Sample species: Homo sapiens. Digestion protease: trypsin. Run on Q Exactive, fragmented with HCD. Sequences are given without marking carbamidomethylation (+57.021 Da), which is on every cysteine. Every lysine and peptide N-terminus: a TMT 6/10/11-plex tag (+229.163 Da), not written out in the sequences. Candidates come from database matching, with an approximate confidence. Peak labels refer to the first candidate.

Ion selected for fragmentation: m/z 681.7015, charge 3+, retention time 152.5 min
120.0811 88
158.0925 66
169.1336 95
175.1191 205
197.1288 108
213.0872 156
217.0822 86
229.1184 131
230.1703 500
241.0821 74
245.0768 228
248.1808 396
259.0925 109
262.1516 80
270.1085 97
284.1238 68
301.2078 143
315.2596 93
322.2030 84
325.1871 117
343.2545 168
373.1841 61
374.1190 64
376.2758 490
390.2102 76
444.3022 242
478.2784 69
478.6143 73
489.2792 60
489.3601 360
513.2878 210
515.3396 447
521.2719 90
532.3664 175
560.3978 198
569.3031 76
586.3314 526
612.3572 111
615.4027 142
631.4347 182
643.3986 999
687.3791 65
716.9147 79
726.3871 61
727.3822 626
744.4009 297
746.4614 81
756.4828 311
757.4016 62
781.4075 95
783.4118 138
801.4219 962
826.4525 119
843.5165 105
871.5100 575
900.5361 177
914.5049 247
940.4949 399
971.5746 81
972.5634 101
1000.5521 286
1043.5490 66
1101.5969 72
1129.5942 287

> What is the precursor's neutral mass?
Evaluating 3 × (m/z − 1.00728) gives 2042.083 Da.

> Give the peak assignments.
175.1191 -> y1 +R | 262.1516 -> y2 +S | 390.2102 -> y3 +Q | 489.2792 -> y4 +V | 586.3314 -> y5 +P | 687.3791 -> y6 +T | 744.4009 -> y7 +G | 801.4219 -> y8 +G | 914.5049 -> y9 +L | 1043.5490 -> y10 +E | 343.2545 -> b1 +L | 444.3022 -> b2 +T | 515.3396 -> b3 +A | 643.3986 -> b4 +Q | 756.4828 -> b5 +L | 871.5100 -> b6 +D | 1000.5521 -> b7 +E | 1129.5942 -> b8 +E | 158.0925 -> y1-NH3 | 373.1841 -> y3-NH3 | 569.3031 -> y5-NH3 | 726.3871 -> y7-H2O | 783.4118 -> y8-H2O | 315.2596 -> a1 | 615.4027 -> a4 | 843.5165 -> a6 | 972.5634 -> a7 | 1101.5969 -> a8 | 169.1336 -> int. PV-CO | 197.1288 -> int. PV | 217.0822 -> int. DE-CO | 229.1184 -> int. LD | 241.0821 -> int. EE-H2O | 245.0768 -> int. DE | 259.0925 -> int. EE | 325.1871 -> int. PVQ | 374.1190 -> int. DEE | 230.1703 -> tag ion

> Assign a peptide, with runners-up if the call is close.
LTAQLDEELGGTPVQSR
Assignment confidence: 99%

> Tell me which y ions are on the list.
y1, y2, y3, y4, y5, y6, y7, y8, y9 and y10.

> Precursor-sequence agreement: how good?
The calculated value is m/z 681.7022, and the resulting error is -1.0 ppm.

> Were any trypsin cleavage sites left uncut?
None.

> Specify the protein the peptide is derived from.
Gelsolin (GSN, P06396), residues 509 to 525.